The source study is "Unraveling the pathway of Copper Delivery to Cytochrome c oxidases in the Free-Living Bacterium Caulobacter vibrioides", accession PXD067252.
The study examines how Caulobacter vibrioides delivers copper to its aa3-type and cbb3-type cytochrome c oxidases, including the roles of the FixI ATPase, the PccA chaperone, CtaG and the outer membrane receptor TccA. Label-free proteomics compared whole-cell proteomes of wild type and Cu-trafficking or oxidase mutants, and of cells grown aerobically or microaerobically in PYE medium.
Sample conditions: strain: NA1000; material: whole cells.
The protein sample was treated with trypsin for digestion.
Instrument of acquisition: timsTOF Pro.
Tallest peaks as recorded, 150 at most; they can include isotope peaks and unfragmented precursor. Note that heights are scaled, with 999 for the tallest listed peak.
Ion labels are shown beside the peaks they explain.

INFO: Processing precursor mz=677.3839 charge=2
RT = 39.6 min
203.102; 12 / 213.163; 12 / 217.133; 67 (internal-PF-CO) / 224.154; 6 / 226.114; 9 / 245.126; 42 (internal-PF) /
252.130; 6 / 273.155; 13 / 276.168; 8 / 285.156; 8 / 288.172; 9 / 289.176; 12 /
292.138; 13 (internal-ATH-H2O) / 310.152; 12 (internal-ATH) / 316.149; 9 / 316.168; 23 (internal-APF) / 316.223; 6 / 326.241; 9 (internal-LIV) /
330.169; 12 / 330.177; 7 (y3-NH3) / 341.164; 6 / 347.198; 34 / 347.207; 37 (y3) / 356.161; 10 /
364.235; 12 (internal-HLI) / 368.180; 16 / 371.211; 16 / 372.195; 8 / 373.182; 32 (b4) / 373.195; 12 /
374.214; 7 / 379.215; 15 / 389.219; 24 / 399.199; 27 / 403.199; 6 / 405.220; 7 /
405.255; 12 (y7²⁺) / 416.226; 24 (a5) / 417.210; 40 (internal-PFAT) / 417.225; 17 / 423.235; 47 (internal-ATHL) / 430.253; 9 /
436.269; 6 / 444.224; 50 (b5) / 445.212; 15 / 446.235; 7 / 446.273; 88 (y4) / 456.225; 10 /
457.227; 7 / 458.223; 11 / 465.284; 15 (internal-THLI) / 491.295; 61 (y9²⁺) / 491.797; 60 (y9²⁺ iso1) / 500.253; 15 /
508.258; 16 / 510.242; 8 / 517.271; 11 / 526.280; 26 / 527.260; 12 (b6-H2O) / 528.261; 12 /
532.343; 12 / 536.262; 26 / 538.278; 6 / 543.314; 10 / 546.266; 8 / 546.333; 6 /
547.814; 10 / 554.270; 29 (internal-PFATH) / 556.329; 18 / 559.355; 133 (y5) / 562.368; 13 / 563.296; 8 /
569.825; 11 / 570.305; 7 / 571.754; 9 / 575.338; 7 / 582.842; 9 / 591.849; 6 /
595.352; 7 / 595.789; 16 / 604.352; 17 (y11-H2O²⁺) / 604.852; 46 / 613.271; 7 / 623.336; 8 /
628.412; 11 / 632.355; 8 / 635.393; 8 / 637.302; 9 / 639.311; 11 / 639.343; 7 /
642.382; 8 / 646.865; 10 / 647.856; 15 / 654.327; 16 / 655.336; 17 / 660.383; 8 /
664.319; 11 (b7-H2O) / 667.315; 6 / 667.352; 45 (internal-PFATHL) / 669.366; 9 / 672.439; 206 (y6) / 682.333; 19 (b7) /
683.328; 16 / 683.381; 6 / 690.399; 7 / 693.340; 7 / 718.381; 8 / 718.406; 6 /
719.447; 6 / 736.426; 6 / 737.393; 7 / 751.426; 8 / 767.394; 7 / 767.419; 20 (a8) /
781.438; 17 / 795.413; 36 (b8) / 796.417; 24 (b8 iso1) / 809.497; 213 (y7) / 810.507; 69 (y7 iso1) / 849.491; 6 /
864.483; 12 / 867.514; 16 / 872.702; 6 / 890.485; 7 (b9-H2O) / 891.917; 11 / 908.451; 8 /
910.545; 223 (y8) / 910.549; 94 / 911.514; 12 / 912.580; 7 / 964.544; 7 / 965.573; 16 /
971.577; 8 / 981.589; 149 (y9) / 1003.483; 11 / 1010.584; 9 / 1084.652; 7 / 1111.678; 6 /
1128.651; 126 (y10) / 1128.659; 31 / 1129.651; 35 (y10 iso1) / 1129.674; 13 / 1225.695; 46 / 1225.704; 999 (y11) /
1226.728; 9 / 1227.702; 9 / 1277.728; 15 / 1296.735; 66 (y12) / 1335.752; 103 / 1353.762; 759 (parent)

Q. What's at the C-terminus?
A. Arginine, symbol R.

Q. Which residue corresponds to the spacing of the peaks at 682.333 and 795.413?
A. Spacing 113.080 -> leucine or isoleucine (L/I), residue mass 113.084.

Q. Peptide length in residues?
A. It has 13 residues.

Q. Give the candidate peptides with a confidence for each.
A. GAPFATHLIVTAR
Match confidence: 0.99
Other contenders: none

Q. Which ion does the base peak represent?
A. m/z 1225.704 = y11; the last 11 residues (PFATHLIVTAR), charge 1+.